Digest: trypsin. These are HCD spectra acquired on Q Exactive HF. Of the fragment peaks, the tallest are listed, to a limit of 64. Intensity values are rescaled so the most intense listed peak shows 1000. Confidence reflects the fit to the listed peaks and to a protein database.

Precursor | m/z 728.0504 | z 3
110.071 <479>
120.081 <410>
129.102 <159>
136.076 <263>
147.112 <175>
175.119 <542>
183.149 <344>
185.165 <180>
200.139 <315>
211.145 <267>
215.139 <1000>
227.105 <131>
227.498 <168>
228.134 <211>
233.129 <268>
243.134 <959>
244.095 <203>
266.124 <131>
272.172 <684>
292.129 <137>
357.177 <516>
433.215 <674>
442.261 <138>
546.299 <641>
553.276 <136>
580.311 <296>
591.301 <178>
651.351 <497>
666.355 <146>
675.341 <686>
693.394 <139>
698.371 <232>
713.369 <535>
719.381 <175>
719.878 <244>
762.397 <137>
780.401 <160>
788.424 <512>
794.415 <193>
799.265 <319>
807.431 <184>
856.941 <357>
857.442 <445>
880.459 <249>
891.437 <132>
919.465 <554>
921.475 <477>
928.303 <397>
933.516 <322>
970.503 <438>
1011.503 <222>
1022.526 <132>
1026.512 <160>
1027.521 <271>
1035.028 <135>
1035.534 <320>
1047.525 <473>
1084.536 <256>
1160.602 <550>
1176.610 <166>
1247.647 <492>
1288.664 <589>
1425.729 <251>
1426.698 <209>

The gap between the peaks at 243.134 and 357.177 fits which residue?
Subtraction gives 114.043, which matches the residue mass of asparagine (N) (114.043).

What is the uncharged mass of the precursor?
Take the m/z, subtract 1.00728, multiply what remains by 3, and you get 2181.129 Da.

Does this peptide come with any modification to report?
No, there is none to report.

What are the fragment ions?
175.12 y(1), 433.22 y(4), 546.30 y(5), 675.34 y(6), 788.42 y(7), 919.47 y(8), 1047.53 y(9), 1160.60 y(10), 1288.66 y(11), 1425.73 y(12), 713.37 y(12)++, 856.94 y(15)++, 970.50 y(17)++, 1035.03 y(18)++, 243.13 b(2), 357.18 b(3), 1022.53 b(9), 1026.51 y(18)-NH3++, 215.14 a(2), 200.14 internal-NI-CO, 228.13 internal-NI, 244.10 internal-EN, 266.12 internal-HQ, 110.07 imm(H), 857.44 y(15)++ 13C, 1035.53 y(18)++ 13C

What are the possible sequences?
IENISSLHQLQMLELGSNR
Conf.: high

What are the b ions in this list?
b2, b3 and b9.

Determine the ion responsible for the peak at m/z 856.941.
m/z 856.941 is y(15)++: the last 15 residues (SSLHQLQMLELGSNR), charge 2+.